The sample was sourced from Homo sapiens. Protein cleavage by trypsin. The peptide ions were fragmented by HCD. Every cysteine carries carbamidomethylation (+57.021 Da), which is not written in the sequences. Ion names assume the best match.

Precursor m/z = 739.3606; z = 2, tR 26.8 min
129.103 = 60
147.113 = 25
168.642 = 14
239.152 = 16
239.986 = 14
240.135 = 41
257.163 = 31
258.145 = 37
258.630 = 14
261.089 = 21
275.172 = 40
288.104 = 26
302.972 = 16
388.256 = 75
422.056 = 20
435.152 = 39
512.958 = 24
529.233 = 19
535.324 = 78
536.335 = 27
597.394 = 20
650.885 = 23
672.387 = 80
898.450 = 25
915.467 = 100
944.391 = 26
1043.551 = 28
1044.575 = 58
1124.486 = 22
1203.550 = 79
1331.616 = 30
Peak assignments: 147.113 y1 +K | 275.172 y2 +Q | 388.256 y3 +L | 535.324 y4 +F | 672.387 y5 +H | 915.467 y7 +NE | 1043.551 y8 +K | 435.152 b4 | 1203.550 b10 | 1331.616 b11 +Q | 129.103 y1-H2O | 257.163 y2-H2O | 258.145 y2-NH3 | 898.450 y7-NH3 | 288.104 b3-H2O | 261.089 internal-ME
Putative peptide: SSMEKNEHFLQK
Chance of being right: 99%
PTMs: none
Molecular formula: C63H100N18O21S
Error: +2.4 ppm
Explained intensity: 69%
Cleavages seen: 7 of 11
From protein: Leucine-rich repeat-containing protein 31 (LRRC31, Q6UY01)
Residues: 70-81
Protein's organism: Homo sapiens
Precursor neutral mass: 1476.707 Da
Stretches of unproven order: S1-E4, N6-E7